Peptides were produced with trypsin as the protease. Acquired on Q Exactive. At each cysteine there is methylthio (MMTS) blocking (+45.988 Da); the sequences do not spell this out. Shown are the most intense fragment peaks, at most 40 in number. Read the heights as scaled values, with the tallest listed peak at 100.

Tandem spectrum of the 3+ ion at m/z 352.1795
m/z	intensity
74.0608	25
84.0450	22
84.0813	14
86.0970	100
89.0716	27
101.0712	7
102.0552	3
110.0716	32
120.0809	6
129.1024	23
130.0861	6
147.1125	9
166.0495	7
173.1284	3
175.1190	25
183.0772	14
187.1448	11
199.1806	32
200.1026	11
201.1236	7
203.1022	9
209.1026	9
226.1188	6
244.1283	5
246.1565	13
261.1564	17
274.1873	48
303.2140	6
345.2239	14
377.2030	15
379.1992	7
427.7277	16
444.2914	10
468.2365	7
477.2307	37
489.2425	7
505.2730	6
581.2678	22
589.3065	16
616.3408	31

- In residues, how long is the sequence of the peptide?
  It contains 10 residues.

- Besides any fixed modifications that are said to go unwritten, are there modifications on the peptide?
  No, there is none to report.

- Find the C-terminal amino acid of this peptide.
  Residue: arginine (R).

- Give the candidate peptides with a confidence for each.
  {"TEAHGDVVAR": 0.99}

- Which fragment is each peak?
  74.0608 (a(1)), 84.0450 (imm. E-18), 102.0552 (imm. E), 110.0716 (imm. H), 175.1190 (y(1)), 203.1022 (a(2)), 246.1565 (y(2)), 345.2239 (y(3)), 377.2030 (y(7)^2), 444.2914 (y(4)), 468.2365 (y(9)-18^2), 616.3408 (y(6))

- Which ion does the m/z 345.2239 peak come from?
  For m/z 345.2239, the assignment is y(3): the last 3 residues (VAR), charge 1+.

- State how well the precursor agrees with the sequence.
  The computed m/z is 352.1807; the error is therefore -3.5 ppm.

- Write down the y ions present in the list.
  y1, y2, y3, y4, y6 and y7.